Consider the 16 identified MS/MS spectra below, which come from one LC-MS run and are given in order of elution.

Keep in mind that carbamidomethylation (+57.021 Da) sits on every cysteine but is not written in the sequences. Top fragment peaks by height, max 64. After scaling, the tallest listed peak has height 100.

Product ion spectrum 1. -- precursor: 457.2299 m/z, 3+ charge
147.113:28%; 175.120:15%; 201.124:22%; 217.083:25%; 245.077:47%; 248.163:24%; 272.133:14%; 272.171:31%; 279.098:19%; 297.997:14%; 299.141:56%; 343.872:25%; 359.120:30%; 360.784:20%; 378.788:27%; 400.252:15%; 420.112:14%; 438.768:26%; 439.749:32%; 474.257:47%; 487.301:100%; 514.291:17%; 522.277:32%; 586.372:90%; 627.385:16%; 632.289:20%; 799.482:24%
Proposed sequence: YYDENVVSKPR
How sure: very high, 99%
PTMs: none; Formula: C61H92N16O20
Interpreted peaks: 175.120 -> y1, 217.083 -> int(DE-CO), 245.077 -> int(DE), 272.171 -> y2, 279.098 -> int(YD), 299.141 -> a2, 359.120 -> int(DEN), 487.301 -> y4, 522.277 -> y9^2, 586.372 -> y5, 799.482 -> y7

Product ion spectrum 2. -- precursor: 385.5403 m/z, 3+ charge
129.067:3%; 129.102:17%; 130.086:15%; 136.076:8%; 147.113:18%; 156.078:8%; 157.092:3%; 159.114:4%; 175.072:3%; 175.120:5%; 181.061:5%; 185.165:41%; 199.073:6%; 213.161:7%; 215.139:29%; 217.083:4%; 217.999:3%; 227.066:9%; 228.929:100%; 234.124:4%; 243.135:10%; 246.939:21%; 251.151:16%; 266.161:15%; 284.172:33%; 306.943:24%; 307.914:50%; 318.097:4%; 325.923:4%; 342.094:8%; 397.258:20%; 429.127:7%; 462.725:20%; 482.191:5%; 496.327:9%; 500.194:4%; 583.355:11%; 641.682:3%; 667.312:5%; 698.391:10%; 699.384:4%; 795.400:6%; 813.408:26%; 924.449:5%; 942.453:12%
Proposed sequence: VLEDDSVLHK
How sure: very high, 99%
PTMs: none; Formula: C50H83N13O18
Interpreted peaks: 129.102 -> y1-H2O, 130.086 -> y1-NH3, 147.113 -> y1, 185.165 -> a2, 213.161 -> b2, 266.161 -> y2-H2O, 284.172 -> y2, 318.097 -> int(DDS), 397.258 -> y3, 462.725 -> y8-H2O^2, 496.327 -> y4, 583.355 -> y5, 698.391 -> y6, 795.400 -> y7-H2O, 813.408 -> y7, 924.449 -> y8-H2O, 942.453 -> y8

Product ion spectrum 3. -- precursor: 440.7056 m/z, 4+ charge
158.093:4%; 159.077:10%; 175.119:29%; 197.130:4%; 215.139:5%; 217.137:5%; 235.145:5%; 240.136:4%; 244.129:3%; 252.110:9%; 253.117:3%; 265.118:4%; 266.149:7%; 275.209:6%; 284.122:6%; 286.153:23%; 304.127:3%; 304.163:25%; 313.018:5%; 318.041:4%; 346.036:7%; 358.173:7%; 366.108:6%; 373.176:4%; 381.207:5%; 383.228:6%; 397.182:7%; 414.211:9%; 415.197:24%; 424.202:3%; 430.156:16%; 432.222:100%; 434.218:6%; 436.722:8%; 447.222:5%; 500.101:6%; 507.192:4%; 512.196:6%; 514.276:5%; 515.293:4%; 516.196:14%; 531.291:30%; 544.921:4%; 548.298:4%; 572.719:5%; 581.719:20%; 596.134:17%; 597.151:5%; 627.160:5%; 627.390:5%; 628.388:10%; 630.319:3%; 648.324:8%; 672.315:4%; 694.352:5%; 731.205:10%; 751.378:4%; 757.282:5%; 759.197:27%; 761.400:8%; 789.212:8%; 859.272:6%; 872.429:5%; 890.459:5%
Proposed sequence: MNHEMNIELDEEKK
How sure: high, 90%
PTMs: none; Formula: C72H118N20O27S2
Interpreted peaks: 275.209 -> y2, 381.207 -> y6^2, 436.722 -> y7-H2O^2, 512.196 -> b4, 515.293 -> y4-H2O, 630.319 -> y5-H2O, 648.324 -> y5, 757.282 -> b6, 761.400 -> y6, 872.429 -> y7-H2O, 890.459 -> y7

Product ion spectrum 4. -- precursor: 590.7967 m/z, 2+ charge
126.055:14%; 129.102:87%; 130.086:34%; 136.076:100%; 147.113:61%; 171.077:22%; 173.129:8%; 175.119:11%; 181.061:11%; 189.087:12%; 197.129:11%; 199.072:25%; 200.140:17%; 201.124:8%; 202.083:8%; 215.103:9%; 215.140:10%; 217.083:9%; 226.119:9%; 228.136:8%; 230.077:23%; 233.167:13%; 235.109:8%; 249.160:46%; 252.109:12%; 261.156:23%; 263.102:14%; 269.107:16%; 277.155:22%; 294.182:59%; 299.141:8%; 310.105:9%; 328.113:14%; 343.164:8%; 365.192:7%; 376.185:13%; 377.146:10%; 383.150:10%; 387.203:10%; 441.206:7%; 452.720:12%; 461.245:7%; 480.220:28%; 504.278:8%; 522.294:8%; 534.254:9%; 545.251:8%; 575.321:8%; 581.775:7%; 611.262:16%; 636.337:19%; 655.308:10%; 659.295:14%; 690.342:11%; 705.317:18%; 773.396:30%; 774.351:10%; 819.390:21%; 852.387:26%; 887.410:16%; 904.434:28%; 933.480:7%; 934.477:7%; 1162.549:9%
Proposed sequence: LYMHNIDFK
How sure: very high, 99%
PTMs: none; Formula: C55H81N13O14S
Interpreted peaks: 129.102 -> y1-H2O, 130.086 -> y1-NH3, 136.076 -> imm(Y), 147.113 -> y1, 200.140 -> int(NI-CO), 228.136 -> int(NI), 235.109 -> int(DF-CO), 249.160 -> a2, 252.109 -> int(HN), 263.102 -> int(DF), 269.107 -> int(MH), 277.155 -> b2, 294.182 -> y2, 343.164 -> int(NID), 365.192 -> int(HNI), 376.185 -> int(IDF), 383.150 -> int(MHN), 387.203 -> y6^2, 452.720 -> y7^2, 480.220 -> int(HNID), 504.278 -> y4-H2O, 522.294 -> y4, 534.254 -> y8^2, 545.251 -> b4, 636.337 -> y5, 659.295 -> b5, 773.396 -> y6, 887.410 -> b7, 904.434 -> y7

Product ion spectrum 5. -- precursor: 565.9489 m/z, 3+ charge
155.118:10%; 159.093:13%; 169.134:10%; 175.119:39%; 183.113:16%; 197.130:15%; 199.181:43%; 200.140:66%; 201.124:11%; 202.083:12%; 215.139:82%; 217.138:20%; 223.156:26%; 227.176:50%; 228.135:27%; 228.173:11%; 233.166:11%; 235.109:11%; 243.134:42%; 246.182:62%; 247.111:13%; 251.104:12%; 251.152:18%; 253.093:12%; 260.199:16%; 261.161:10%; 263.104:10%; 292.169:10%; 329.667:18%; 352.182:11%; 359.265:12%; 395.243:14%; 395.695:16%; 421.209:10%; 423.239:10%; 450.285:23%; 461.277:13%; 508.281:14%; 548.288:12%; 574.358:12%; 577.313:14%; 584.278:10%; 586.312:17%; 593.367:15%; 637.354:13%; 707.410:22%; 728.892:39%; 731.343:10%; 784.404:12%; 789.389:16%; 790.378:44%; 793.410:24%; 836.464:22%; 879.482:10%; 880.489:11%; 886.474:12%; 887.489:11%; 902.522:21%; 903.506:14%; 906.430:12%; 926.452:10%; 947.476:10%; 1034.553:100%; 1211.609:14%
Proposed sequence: YKEYFEENSFIVK
How sure: high, 90%
PTMs: none; Formula: C81H114N16O24
Interpreted peaks: 228.173 -> y2-H2O, 246.182 -> y2, 292.169 -> b2, 359.265 -> y3, 421.209 -> b3, 584.278 -> b4, 593.367 -> y5, 707.410 -> y6, 731.343 -> b5, 947.476 -> y8-H2O

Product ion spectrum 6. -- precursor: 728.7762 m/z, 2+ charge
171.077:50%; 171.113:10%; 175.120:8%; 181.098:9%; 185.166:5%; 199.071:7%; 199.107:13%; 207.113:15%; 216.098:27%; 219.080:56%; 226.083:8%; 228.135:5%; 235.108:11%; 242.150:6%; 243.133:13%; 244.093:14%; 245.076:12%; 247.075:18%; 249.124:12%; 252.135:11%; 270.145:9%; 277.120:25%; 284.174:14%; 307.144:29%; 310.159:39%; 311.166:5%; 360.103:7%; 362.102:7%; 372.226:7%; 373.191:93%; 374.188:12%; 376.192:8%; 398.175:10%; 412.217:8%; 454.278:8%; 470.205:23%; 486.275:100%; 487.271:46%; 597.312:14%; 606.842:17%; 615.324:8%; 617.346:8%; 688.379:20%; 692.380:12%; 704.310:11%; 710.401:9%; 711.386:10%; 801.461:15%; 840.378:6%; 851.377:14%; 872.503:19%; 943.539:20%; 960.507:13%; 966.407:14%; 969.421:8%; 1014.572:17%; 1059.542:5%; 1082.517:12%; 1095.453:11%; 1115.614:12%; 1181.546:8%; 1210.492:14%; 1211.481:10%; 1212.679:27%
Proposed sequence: DMDEDFSFYCK
How sure: very high, 99%
PTMs: only the fixed ones; Formula: C63H85N13O23S2
Interpreted peaks: 219.080 -> a2, 247.075 -> b2, 307.144 -> y2, 362.102 -> b3, 470.205 -> y3, 704.310 -> y5, 851.377 -> y6, 966.407 -> y7, 1095.453 -> y8

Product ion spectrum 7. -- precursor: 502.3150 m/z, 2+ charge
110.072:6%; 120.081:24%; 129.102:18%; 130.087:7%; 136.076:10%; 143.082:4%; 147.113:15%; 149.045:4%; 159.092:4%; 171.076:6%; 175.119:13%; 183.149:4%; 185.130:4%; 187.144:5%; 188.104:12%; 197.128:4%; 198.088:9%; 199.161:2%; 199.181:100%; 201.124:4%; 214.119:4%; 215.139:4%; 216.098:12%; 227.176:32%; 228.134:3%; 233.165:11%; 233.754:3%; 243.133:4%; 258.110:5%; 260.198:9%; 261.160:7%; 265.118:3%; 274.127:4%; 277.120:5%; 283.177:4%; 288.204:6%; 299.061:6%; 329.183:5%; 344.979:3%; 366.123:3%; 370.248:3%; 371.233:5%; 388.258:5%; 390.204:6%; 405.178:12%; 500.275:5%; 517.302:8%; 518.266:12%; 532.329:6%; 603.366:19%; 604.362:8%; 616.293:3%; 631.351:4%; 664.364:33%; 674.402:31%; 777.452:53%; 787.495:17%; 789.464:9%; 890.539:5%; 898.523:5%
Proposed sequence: LIIFEQLK
How sure: very high, 99%
PTMs: none; Formula: C49H82N10O12
Interpreted peaks: 120.081 -> imm(F), 129.102 -> y1-H2O, 130.087 -> y1-NH3, 147.113 -> y1, 199.181 -> a2, 227.176 -> b2, 233.165 -> int(IF-CO), 258.110 -> int(EQ), 260.198 -> y2, 261.160 -> int(IF), 277.120 -> int(FE), 370.248 -> y3-H2O, 371.233 -> y3-NH3, 388.258 -> y3, 390.204 -> int(IFE), 405.178 -> int(FEQ), 500.275 -> y4-NH3, 517.302 -> y4, 518.266 -> int(IFEQ), 664.364 -> y5, 777.452 -> y6, 890.539 -> y7

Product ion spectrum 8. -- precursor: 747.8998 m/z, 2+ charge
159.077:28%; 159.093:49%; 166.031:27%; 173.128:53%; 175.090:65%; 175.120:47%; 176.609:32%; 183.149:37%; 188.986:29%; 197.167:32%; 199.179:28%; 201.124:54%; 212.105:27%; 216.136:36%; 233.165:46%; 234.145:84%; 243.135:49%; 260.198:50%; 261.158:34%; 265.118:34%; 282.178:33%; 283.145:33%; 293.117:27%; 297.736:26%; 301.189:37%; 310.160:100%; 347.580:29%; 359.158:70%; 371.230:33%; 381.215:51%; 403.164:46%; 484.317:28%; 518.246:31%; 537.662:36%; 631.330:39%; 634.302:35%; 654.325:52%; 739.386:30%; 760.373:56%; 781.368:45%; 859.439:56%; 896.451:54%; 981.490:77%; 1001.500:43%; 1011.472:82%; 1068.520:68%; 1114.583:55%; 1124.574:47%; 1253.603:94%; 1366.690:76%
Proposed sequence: KLELDLECIFSK
How sure: very high, 99%
PTMs: only the fixed ones; Formula: C67H111N15O21S
Interpreted peaks: 216.136 -> y2-H2O, 234.145 -> y2, 371.230 -> b3, 381.215 -> y3, 403.164 -> int(LEC), 484.317 -> b4, 631.330 -> b10^2, 654.325 -> y5, 739.386 -> prec-NH3^2, 896.451 -> y7, 1001.500 -> b8, 1011.472 -> y8, 1114.583 -> b9, 1124.574 -> y9, 1253.603 -> y10, 1366.690 -> y11

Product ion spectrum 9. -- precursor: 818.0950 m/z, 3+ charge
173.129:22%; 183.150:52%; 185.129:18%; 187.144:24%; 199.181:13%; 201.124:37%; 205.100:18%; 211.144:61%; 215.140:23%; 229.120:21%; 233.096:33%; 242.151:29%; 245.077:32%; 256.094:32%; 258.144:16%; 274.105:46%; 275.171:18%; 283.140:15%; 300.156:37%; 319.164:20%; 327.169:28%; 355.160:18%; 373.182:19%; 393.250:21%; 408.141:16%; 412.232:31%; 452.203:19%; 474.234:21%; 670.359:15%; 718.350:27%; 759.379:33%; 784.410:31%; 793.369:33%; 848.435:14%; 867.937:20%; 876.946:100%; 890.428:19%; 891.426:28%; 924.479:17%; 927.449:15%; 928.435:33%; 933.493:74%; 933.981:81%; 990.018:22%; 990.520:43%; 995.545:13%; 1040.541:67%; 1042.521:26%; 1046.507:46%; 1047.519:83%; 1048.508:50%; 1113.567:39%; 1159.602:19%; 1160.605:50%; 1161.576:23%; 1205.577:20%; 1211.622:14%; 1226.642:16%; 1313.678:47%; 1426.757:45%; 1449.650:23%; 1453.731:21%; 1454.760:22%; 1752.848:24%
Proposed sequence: GDTVTLIGEIDEDVDKNILHQK
How sure: high, 90%
PTMs: none; Formula: C105H174N28O39
Interpreted peaks: 256.094 -> b3-H2O, 258.144 -> y2-NH3, 274.105 -> b3, 275.171 -> y2, 300.156 -> int(IGE), 355.160 -> b4-H2O, 412.232 -> y3, 718.350 -> y12-H2O^2, 848.435 -> y14^2, 867.937 -> y15-H2O^2, 876.946 -> y15^2, 924.479 -> y16-H2O^2, 933.493 -> y16^2, 990.018 -> y17^2, 990.520 -> y17^2 13C, 995.545 -> y8, 1040.541 -> y18^2, 1226.642 -> prec^2, 1453.731 -> y12, 1752.848 -> y15

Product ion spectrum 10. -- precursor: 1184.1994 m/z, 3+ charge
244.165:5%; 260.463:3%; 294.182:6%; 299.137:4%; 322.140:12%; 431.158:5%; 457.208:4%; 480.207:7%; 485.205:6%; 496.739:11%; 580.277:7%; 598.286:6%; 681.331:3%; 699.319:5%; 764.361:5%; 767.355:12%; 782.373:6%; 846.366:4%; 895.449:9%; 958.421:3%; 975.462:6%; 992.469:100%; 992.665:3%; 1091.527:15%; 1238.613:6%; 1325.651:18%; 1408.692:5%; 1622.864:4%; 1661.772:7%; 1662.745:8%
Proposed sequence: SAYYLTTICDMSFENNSDISFVPQSQEEFK
How sure: high, 90%
PTMs: only the fixed ones; Formula: C156H228N36O55S2
Interpreted peaks: 294.182 -> y2, 322.140 -> b3, 457.208 -> a4, 485.205 -> b4, 496.739 -> y8^2, 580.277 -> b5-H2O, 598.286 -> b5, 681.331 -> b6-H2O, 767.355 -> y6, 782.373 -> b7-H2O, 895.449 -> b8-H2O, 992.469 -> y8, 1091.527 -> y9, 1238.613 -> y10, 1325.651 -> y11

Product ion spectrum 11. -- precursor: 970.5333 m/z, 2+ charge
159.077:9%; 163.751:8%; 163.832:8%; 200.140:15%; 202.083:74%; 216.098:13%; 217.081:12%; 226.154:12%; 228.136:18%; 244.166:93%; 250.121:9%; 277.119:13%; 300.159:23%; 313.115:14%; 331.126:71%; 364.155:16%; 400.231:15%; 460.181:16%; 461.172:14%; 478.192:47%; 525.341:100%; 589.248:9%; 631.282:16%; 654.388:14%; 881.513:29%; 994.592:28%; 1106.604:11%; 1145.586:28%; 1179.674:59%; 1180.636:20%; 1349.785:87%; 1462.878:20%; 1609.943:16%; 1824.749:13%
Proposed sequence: NSEFIGINALNLEPALPK
How sure: very high, 99%
PTMs: none; Formula: C88H142N22O27
Interpreted peaks: 200.140 -> int(IN-CO), 202.083 -> b2, 217.081 -> int(SE), 226.154 -> y2-H2O, 228.136 -> int(IN), 244.166 -> y2, 277.119 -> int(EF), 313.115 -> b3-H2O, 331.126 -> b3, 460.181 -> b4-H2O, 461.172 -> b4-NH3, 478.192 -> b4, 525.341 -> y5, 631.282 -> b6-NH3, 654.388 -> y6, 881.513 -> y8, 994.592 -> y9, 1179.674 -> y11, 1349.785 -> y13, 1462.878 -> y14, 1609.943 -> y15

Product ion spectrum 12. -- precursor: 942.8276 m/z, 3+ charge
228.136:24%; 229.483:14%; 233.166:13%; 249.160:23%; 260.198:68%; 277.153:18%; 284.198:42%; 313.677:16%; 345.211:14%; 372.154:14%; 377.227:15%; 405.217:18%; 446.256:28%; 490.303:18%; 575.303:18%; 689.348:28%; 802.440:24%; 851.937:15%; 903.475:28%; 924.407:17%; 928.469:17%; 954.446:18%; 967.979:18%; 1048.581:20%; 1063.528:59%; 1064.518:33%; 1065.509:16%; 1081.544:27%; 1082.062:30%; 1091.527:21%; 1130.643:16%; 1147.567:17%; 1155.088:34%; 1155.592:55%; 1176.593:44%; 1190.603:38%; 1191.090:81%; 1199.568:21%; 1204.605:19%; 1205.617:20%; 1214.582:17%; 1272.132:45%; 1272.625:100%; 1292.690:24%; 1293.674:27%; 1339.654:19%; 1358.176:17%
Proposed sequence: LGIYAFNIRPNDLYLCTLNEADLK
How sure: very high, 99%
PTMs: only the fixed ones; Formula: C128H200N32O38S
Interpreted peaks: 228.136 -> int(NI), 249.160 -> int(IY-CO), 260.198 -> y2, 277.153 -> int(IY), 284.198 -> b3, 446.256 -> y4, 575.303 -> y5, 689.348 -> y6, 802.440 -> y7, 903.475 -> y8, 967.979 -> y16^2, 1048.581 -> b9, 1063.528 -> y9, 1081.544 -> y18^2, 1155.088 -> y19^2, 1155.592 -> y19^2 13C, 1176.593 -> y10, 1190.603 -> y20^2, 1191.090 -> b20^2, 1272.132 -> y21^2, 1272.625 -> y21^2 13C, 1339.654 -> y11

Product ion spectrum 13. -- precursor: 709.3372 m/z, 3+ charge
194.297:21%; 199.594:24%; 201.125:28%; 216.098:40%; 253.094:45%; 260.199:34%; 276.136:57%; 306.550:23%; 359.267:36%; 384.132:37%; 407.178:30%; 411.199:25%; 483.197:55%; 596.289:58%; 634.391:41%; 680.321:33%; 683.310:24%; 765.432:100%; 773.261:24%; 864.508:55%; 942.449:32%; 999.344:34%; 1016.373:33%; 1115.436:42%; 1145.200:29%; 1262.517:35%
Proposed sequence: NEEEFHDDVFVMFQVLK
How sure: high, 90%
PTMs: none; Formula: C97H140N22O30S
Interpreted peaks: 216.098 -> a2, 253.094 -> int(HD), 260.199 -> y2, 276.136 -> int(FQ), 359.267 -> y3, 407.178 -> int(MFQ), 634.391 -> y5, 765.432 -> y6, 864.508 -> y7, 999.344 -> b8-NH3, 1016.373 -> b8, 1115.436 -> b9, 1262.517 -> b10

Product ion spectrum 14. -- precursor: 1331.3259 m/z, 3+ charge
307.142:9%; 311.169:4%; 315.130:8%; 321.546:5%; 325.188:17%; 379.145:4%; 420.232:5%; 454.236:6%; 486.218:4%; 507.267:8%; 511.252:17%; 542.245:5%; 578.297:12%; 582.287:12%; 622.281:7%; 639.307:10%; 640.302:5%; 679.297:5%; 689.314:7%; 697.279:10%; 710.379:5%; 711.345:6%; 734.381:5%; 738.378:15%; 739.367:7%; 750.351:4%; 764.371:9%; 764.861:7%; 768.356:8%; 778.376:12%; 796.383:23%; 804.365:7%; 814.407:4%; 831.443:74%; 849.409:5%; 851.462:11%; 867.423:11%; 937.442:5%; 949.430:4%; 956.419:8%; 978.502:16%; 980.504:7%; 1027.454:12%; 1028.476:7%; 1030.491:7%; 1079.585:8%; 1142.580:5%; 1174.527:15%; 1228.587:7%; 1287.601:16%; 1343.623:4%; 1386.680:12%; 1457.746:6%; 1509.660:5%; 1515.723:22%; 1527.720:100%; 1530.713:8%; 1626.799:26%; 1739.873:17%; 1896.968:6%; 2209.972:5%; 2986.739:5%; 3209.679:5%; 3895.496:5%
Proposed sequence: ELQDPNVCAFIVEPVQGEAGVIVPSDSYFPGVASLCK
How sure: very high, 99%
PTMs: only the fixed ones; Formula: C178H275N43O57S2
Interpreted peaks: 307.142 -> y2, 315.130 -> int(QGE), 325.188 -> int(PVQ), 379.145 -> int(CAF), 420.232 -> y3, 486.218 -> b4, 507.267 -> y4, 511.252 -> int(PVQGE), 542.245 -> int(PNVCA), 578.297 -> y5, 582.287 -> int(PVQGEA), 679.297 -> b6-H2O, 689.314 -> int(PNVCAF), 734.381 -> y7, 764.371 -> y14^2, 778.376 -> b7-H2O, 796.383 -> b7, 814.407 -> y8-NH3, 831.443 -> y8, 956.419 -> b8, 978.502 -> y9, 1027.454 -> b9, 1174.527 -> b10, 1228.587 -> y11, 1287.601 -> b11, 1343.623 -> y12, 1386.680 -> b12, 1515.723 -> b13, 1527.720 -> y14, 1626.799 -> y15, 1739.873 -> y16

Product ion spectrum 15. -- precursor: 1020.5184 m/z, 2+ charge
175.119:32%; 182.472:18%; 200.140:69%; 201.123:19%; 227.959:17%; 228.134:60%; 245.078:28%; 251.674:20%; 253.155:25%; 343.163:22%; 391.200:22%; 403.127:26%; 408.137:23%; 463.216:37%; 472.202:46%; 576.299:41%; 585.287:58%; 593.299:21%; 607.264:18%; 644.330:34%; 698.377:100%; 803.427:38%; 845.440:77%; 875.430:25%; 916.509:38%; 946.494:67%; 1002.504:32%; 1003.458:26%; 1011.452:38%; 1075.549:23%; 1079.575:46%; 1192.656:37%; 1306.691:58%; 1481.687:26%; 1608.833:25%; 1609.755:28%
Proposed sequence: NLDEYVNLYINILNDSK
How sure: very high, 99%
PTMs: none; Formula: C91H142N22O31
Interpreted peaks: 200.140 -> a2, 228.134 -> b2, 343.163 -> b3, 391.200 -> int(NLY), 408.137 -> int(DEY), 463.216 -> y4, 472.202 -> b4, 576.299 -> y5, 803.427 -> y7, 916.509 -> y8, 1079.575 -> y9, 1192.656 -> y10, 1306.691 -> y11

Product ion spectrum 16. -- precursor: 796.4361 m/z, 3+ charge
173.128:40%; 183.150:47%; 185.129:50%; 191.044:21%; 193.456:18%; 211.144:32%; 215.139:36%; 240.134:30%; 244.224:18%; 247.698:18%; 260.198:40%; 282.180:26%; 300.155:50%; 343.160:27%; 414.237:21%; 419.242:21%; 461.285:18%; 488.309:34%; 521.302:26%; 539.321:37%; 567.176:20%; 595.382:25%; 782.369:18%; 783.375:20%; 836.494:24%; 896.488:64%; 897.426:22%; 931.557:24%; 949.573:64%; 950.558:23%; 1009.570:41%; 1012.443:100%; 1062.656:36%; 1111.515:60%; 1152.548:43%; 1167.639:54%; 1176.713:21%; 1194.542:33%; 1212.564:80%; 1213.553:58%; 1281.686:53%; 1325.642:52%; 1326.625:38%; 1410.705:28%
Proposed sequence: EKPLAPLSLIITVDDTCNFLK
How sure: very high, 99%
PTMs: only the fixed ones; Formula: C108H179N25O33S
Interpreted peaks: 240.134 -> b2-H2O, 260.198 -> y2, 282.180 -> int(PLA), 539.321 -> b5, 836.494 -> b8, 897.426 -> y7, 931.557 -> b9-H2O, 949.573 -> b9, 1012.443 -> y8, 1062.656 -> b10, 1111.515 -> y9, 1194.542 -> y10-H2O, 1212.564 -> y10, 1325.642 -> y11

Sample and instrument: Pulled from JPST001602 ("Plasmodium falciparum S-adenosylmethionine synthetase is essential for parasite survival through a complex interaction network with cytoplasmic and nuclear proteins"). Digested with trypsin. Method used for fragmentation: HCD.